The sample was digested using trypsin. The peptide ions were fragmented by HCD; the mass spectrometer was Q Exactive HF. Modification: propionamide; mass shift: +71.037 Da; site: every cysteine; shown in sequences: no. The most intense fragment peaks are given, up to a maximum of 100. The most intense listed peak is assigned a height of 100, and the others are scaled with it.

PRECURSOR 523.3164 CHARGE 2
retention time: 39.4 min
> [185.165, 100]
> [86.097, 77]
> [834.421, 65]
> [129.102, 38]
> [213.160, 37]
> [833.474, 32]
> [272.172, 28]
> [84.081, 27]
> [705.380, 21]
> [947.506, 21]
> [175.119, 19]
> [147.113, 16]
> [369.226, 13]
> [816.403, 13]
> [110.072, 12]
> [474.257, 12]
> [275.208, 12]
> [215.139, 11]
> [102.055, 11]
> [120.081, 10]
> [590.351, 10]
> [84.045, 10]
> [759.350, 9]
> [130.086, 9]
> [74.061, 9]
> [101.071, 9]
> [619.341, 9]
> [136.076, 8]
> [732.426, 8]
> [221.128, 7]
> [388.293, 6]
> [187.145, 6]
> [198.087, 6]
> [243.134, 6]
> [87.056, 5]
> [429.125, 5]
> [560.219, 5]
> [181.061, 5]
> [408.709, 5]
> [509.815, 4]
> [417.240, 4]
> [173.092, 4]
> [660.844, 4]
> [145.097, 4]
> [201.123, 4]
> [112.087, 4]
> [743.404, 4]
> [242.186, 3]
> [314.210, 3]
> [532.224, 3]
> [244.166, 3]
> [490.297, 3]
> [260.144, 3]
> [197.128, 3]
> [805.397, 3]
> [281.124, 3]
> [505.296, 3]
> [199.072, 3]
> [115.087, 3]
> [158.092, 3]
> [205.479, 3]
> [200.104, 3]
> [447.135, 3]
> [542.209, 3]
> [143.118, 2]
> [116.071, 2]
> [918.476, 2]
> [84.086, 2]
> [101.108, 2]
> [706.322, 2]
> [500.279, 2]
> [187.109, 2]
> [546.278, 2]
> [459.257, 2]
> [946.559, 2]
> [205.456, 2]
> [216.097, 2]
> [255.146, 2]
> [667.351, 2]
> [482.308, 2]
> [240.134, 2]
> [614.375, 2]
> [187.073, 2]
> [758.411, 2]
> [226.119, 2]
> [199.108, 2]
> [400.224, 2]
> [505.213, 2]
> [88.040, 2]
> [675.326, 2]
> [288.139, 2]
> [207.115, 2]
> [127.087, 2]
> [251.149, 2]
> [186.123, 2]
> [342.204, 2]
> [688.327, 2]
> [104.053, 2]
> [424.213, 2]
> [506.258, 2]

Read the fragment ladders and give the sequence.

Precursor m/z 523.3164, charge 2+, neutral mass 1044.618 Da.

In the y series, reading runs from the C-terminus and begins at water plus a proton (19.018):
y1 147.113: +128.095 = K
y2 275.208: +128.095 = K
y4 490.297: +215.089 = a mass that would fit N + T, or Q + S
y5 619.341: +129.044 = E
y6 732.426: +113.085 = L/I
y7 833.474: +101.048 = T
y8 946.559: +113.085 = L/I
What remains between the final y ion and the whole peptide (MH+)? 99.07 = V

b series, read from the N-terminus, beginning at a proton (1.007):
b2 213.160: +212.153 = a mass that would fit L/I + V
b3 314.210: +101.050 = T

Putting the steps together: VLTLE[gap 215.089]KK. This is not a full sequence. Each L may be isoleucine.

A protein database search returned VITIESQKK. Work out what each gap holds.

215.089: SQ, 215.091 by calculation
The peptide's calculated mass is 1044.618 Da.

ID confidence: 99%
Fragment annotation: y1 = 147.113, y2 = 275.208, y4 = 490.297, y5 = 619.341, y6 = 732.426, y7 = 833.474, y7²⁺ = 417.240, y8 = 946.559, b2 = 213.160, b3 = 314.210, y1-H2O = 129.102, y1-NH3 = 130.086, a2 = 185.165, T immonium = 74.061, E-H2O immonium = 84.045, K-NH3 immonium = 84.081, L/I immonium = 86.097, Q immonium = 101.071, K immonium = 101.108, E immonium = 102.055